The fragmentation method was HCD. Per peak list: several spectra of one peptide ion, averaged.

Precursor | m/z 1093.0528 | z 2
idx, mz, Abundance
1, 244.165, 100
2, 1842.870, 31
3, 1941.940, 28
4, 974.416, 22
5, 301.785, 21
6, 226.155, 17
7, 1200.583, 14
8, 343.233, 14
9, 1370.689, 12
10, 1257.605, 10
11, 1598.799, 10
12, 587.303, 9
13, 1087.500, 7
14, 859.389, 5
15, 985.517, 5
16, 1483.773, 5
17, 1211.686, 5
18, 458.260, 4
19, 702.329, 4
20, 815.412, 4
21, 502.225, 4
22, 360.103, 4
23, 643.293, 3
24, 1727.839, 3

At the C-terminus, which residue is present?
Lysine, i.e. K.

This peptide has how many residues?
20 residues long.

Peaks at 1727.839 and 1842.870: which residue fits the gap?
Gap 115.031: aspartate (D), residue mass 115.027.

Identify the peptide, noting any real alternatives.
1. RSEESNGVDLLGIIDEDVPK (99%)

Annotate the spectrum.
y_2-H2O 226.155
y_2 244.165
y_3 343.233
int(DED) 360.103
y_4 458.260
b_4 502.225
y_5 587.303
y_6 702.329
y_7 815.412
b_8 859.389
b_9 974.416
y_9 985.517
b_10 1087.500
b_11 1200.583
y_11 1211.686
b_12 1257.605
b_13 1370.689
b_14 1483.773
b_15 1598.799
b_16 1727.839
b_17 1842.870
b_18 1941.940

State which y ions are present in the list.
y2, y3, y4, y5, y6, y7, y9 and y11.

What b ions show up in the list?
b4, b8, b9, b10, b11, b12, b13, b14, b15, b16, b17 and b18.

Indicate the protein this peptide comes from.
Imidazole glycerol phosphate synthase subunit HisH (hisH, P60595), residues 86 to 105.

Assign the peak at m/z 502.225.
m/z 502.225 represents b_4, namely the first 4 residues (RSEE), charge 1+.